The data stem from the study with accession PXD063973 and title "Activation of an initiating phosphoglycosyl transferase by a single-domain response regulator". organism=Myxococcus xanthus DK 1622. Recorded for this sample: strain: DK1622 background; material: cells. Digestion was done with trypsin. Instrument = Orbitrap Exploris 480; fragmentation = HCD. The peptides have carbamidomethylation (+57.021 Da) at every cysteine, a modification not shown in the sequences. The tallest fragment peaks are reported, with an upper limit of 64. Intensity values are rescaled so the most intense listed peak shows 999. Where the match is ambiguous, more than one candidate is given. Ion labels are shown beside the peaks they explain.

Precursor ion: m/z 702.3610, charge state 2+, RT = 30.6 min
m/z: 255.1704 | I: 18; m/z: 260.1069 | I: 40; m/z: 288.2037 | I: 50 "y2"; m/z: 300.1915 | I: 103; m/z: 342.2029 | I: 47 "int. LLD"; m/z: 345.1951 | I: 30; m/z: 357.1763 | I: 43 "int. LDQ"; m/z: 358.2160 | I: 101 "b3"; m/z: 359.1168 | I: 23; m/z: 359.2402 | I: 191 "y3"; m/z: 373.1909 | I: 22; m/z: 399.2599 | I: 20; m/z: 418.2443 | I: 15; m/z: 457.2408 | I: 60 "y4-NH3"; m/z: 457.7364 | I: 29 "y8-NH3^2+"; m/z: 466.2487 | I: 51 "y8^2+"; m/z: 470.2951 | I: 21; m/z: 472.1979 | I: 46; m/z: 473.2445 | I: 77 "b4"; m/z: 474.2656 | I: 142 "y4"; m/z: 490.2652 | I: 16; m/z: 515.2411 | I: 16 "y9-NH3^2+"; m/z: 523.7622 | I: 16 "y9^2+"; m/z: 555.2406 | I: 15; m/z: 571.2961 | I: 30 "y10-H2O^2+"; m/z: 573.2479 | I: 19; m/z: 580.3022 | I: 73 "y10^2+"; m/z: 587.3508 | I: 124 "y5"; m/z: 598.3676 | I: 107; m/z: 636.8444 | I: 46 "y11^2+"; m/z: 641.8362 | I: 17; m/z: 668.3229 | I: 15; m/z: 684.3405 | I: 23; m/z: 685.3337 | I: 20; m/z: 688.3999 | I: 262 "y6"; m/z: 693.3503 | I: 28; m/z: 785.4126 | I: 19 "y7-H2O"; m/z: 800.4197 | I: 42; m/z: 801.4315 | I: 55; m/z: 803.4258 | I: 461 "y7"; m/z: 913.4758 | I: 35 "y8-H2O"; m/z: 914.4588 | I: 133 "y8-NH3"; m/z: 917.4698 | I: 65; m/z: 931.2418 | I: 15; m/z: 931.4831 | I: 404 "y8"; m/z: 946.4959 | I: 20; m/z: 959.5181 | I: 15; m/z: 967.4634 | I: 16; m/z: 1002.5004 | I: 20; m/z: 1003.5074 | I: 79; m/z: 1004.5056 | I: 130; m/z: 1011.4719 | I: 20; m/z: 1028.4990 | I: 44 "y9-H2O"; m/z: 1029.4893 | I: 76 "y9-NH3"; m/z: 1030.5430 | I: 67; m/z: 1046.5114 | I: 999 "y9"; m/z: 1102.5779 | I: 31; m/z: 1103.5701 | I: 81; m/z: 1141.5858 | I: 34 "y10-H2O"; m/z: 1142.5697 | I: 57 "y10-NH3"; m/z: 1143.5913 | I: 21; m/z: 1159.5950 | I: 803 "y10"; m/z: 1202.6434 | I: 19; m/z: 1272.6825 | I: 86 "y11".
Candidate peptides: {"MLLDQDTLDALR": "almost certain"}
Modified residues: none | Chemical formula: C59H102N16O21S | Theoretical neutral mass: 1402.7126 Da | Matched intensity: 78% | Cleavages seen: 10 of 11 | From protein: Adventurous gliding motility protein AgmO (agmO, Q1D9B6) | Position in protein: 146-157 | Taxon: Myxococcus xanthus | Measured neutral mass: 1402.707 Da